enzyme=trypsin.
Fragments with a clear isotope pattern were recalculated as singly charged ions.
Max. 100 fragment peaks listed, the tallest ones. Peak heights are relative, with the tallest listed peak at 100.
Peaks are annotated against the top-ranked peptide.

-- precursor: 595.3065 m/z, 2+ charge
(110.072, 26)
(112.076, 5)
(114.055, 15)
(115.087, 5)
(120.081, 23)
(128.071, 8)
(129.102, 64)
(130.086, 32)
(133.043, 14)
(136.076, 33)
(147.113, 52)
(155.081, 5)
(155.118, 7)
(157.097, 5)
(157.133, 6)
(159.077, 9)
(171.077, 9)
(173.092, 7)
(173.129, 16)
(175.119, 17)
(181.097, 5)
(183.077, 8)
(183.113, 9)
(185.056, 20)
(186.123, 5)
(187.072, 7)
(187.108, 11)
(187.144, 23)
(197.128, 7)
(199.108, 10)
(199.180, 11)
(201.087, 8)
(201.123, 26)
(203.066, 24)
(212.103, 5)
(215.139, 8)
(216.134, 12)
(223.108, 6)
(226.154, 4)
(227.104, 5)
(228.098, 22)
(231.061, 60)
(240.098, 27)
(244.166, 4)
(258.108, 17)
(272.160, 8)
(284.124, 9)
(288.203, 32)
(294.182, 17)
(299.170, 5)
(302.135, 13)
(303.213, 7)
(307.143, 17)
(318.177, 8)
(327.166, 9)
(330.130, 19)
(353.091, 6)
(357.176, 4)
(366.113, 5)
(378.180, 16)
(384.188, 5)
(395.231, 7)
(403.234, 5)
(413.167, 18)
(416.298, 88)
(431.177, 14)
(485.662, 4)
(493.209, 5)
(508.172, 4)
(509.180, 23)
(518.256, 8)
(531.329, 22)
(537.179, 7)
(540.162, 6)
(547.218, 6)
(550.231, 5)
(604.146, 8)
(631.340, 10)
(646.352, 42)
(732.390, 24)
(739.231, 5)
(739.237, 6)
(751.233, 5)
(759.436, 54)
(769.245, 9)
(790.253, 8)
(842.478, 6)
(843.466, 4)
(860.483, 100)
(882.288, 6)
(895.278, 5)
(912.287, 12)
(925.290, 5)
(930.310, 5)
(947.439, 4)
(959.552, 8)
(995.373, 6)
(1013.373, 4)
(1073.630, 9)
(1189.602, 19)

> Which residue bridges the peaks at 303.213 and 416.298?
The gap comes to 113.085. The residue that fits is leucine or isoleucine (L/I), residue mass 113.084.

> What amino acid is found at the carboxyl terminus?
K, that is, lysine.

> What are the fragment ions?
129.102,y1-H2O
130.086,y1-NH3
147.113,y1
203.066,a2
231.061,b2
302.135,a3
303.213,y2
330.130,b3
413.167,b4-H2O
416.298,y3
431.177,b4
531.329,y4
646.352,y5
759.436,y6
842.478,y7-H2O
860.483,y7
959.552,y8
1189.602,prec

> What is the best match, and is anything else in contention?
DDVTLDDIRK, near certain, 99%

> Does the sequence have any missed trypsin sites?
Missed after R9; count 1.

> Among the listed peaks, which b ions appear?
b2, b3 and b4.

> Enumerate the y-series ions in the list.
y1, y2, y3, y4, y5, y6, y7 and y8.

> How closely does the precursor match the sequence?
m/z calculated: 595.3066. Resulting error: -0.2 ppm.